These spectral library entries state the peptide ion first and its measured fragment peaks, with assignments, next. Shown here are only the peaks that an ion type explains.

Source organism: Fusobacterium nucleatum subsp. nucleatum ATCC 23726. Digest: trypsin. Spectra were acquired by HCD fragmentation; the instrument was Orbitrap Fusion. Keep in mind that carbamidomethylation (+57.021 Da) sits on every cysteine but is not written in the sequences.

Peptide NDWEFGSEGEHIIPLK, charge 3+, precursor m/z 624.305
159.092 = 74 W immonium | 183.150 = 16 int IP-CO | 199.181 = 16 int II-CO | 202.083 = 24 a2 | 211.145 = 17 int IP | 213.052 = 7 b2-NH3 | 227.177 = 8 int II | 230.078 = 37 b2 |
251.151 = 6 int HI | 260.198 = 13 y2 | 274.118 = 15 int DW-CO | 288.136 = 8 int WE-CO | 302.115 = 9 int DW | 316.131 = 16 int WE | 357.251 = 100 y3 | 364.236 = 6 int HII |
399.132 = 7 b3-NH3 | 416.159 = 21 b3 | 437.216 = 8 int GEHI | 470.335 = 19 y4 | 590.321 = 21 y11^2+ | 663.856 = 15 y12^2+ | 719.373 = 7 y13-H2O^2+ | 906.537 = 15 y8 |
1035.577 = 8 y9 | 1122.599 = 7 y10 | 1179.628 = 18 y11 | 1326.688 = 10 y12
Confidence: near certain